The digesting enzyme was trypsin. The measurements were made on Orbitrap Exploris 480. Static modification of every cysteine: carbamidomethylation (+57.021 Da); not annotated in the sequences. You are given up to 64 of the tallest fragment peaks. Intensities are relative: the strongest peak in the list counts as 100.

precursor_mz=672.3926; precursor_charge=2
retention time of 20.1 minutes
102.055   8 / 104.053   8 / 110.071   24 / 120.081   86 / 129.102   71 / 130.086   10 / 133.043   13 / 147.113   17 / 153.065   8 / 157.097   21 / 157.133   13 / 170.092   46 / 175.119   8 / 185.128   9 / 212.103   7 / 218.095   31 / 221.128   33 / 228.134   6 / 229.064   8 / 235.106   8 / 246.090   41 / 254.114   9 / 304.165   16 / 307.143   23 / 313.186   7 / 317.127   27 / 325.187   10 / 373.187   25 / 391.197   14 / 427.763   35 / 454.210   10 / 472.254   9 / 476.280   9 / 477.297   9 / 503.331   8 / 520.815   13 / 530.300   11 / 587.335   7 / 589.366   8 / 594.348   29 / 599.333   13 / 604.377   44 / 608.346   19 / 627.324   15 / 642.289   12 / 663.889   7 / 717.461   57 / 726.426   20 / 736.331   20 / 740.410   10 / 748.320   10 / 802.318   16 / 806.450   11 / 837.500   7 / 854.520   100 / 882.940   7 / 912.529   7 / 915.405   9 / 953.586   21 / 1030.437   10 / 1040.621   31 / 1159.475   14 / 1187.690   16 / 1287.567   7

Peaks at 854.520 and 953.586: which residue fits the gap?
It works out to 99.066, which fits valine (V) (residue mass 99.068).

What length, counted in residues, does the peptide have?
12 amino acid residues.

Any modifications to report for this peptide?
No modification to report.

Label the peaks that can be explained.
* 854.520 = y7
* 120.081 = imm F
* 129.102 = a2
* 717.461 = y6
* 604.377 = y5
* 427.763 = y7^2
* 1040.621 = y9
* 594.348 = y10^2
* 373.187 = b4-H2O
* 110.071 = imm H
* 953.586 = y8
* 157.097 = b2
* 147.113 = y1
* 304.165 = b3
* 1187.690 = y10
* 627.324 = b6
* 391.197 = b4
* 599.333 = b11^2
* 520.815 = y9^2
* 130.086 = y1-NH3
* 740.410 = b7
* 477.297 = y8^2
* 472.254 = b5-H2O
* 235.106 = internal FS
* 503.331 = y4
* 837.500 = y7-NH3

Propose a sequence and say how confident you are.
GVFSVHITSLRK (0.99)